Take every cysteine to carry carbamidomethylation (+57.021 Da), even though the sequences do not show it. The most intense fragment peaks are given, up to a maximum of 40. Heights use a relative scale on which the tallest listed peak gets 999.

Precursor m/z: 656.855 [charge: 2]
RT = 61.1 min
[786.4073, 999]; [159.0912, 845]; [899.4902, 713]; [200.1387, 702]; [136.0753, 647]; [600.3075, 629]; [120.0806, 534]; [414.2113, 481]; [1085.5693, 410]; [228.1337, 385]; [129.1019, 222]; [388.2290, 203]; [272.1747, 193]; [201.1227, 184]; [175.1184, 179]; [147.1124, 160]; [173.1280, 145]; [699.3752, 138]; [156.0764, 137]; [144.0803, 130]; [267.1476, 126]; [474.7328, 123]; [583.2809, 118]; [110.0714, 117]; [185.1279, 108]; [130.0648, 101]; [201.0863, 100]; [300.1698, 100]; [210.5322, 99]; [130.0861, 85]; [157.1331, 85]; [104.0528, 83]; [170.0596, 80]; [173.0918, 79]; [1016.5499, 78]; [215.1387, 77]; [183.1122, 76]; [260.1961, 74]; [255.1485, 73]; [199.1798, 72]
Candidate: NLWLSVPDNVR, high, 99%
Modified residues: none | Matched intensity: 66% | Bonds covered: 7 of 10 | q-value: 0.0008 | Source protein: Enoyl-CoA delta isomerase 1, mitochondrial (LOC116295374, A0A6P8HUE9) | Termini: one end was not made by the enzyme | Residues the ladder does not order: N1-L2, P7-D8, N9-V10
Peak assignments: 159.09 [Imm-W], 173.13 [internal-LS-CO], 175.12 [y1], 183.11 [internal-LS-H2O], 200.14 [a2], 201.12 [internal-LS], 228.13 [b2], 272.17 [internal-LW-CO], 300.17 [internal-LW], 388.23 [y3], 414.21 [b3], 583.28 [y5-NH3], 600.31 [y5], 699.38 [y6], 786.41 [y7], 899.49 [y8], 1085.57 [y9]

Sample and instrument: Sample: Actinia fragacea. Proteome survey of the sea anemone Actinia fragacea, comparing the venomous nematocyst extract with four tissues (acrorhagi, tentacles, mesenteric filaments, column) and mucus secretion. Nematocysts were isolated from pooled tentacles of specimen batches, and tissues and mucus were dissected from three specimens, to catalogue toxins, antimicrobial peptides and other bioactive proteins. Conditions of this sample: material: nematocysts; extract: SDT buffer protein extract, trypsin digest. Proteolysis was carried out with trypsin. Acquisition was done on Q Exactive HF.